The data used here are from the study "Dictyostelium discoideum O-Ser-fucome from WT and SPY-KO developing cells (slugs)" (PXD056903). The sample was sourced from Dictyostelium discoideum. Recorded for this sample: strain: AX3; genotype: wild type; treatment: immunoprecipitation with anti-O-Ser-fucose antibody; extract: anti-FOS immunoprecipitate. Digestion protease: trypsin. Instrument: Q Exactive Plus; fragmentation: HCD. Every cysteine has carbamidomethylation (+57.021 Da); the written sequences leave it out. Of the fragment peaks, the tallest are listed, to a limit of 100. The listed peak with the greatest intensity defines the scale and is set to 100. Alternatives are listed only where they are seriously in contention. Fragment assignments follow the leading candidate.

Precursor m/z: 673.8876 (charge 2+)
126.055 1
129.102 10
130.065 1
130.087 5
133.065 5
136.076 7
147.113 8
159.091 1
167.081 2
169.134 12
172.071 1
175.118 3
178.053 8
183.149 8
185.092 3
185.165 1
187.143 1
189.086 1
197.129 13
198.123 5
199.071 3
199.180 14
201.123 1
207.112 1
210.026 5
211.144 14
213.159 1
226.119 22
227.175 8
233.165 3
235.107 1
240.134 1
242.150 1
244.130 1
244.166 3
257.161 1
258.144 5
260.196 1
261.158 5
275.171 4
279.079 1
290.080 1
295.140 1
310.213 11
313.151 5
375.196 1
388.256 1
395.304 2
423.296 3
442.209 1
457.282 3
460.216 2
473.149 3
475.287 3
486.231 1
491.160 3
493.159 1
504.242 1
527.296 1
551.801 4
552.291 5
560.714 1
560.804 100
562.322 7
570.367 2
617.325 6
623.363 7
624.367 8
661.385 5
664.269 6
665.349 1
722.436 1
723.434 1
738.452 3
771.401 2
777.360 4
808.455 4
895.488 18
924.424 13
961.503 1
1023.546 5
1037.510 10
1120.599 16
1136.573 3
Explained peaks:
ion	m/z
y1 +K	147.113
y2 +Q	275.171
y3 +L	388.256
y4 +S	475.287
y5 +S	562.322
y6 +V	661.385
y7 +F	808.455
y8 +S	895.488
y9 +Q	1023.546
y10 +P	1120.599
y10++	560.804
b2 +LL	227.175
y1-H2O	129.102
y1-NH3	130.087
y2-H2O	257.161
y2-NH3	258.144
y10-H2O++	551.801
y10-NH3++	552.291
a2	199.180
int(PQ-CO)	198.123
int(SL)	201.123
int(SF-CO)	207.112
int(PQ)	226.119
int(SF)	235.107
int(LQ)	242.150
int(PQS-H2O)	295.140
int(PQS)	313.151
int(PQSF)	460.216
Call: LLPQSFVSSLQK
Assignment confidence: firm
Chemical formula: C62H103N15O18 | Theoretical neutral mass: 1345.7606 Da | Backbone bonds with an ion: 10 of 11 | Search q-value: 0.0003 | From protein: Probable cytochrome b-c1 complex subunit 7 (DDB_G0286171, Q54M82) | Organism: Dictyostelium discoideum
Further peaks fit a co-eluting peptide: LPVIFICENNK, 2+, precursor 673.86. Ions: b2 211.144, y2 261.158, b3 310.213, y3 375.196, b4 423.296, y4 504.242, b5 570.367, y5 664.269, y6 777.360, y7 924.424, y8 1037.510, y9 1136.573